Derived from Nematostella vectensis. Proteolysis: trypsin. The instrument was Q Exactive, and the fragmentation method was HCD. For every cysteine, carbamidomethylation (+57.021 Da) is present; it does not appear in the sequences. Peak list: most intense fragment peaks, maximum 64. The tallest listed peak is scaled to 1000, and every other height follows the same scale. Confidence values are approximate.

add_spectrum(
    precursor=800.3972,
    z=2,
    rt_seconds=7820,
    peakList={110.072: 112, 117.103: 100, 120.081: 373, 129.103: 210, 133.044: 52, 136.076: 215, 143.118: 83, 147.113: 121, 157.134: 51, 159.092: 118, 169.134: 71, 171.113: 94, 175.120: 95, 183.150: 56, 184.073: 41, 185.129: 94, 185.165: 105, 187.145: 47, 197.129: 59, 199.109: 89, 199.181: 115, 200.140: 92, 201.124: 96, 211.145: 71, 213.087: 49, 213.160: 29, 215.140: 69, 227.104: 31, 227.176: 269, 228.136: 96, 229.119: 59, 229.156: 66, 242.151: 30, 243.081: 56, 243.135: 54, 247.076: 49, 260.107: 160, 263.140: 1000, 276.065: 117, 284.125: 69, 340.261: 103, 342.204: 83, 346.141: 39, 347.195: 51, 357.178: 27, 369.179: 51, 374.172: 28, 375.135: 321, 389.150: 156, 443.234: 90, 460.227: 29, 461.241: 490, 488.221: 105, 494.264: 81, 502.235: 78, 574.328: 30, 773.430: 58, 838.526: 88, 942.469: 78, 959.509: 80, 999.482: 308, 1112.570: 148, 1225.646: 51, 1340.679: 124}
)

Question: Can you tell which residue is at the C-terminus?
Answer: K = lysine.

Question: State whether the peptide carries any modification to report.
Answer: Nope.

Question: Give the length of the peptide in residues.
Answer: Length: 14 residues.

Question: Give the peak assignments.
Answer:
147.113 y1 +K
347.195 y3 +AE
494.264 y4 +F
942.469 y8
999.482 y9 +G
1112.570 y10 +L
1225.646 y11 +L
1340.679 y12 +D
260.107 b2 +VC
375.135 b3 +D
488.221 b4 +L
129.103 y1-H2O
460.227 a4
342.204 internal DLL
389.150 internal CDL
502.235 internal CDLL
120.081 immonium F
133.044 immonium C(cam)

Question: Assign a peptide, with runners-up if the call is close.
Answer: VCDLLGDFSVFAEK (prob. 0.99)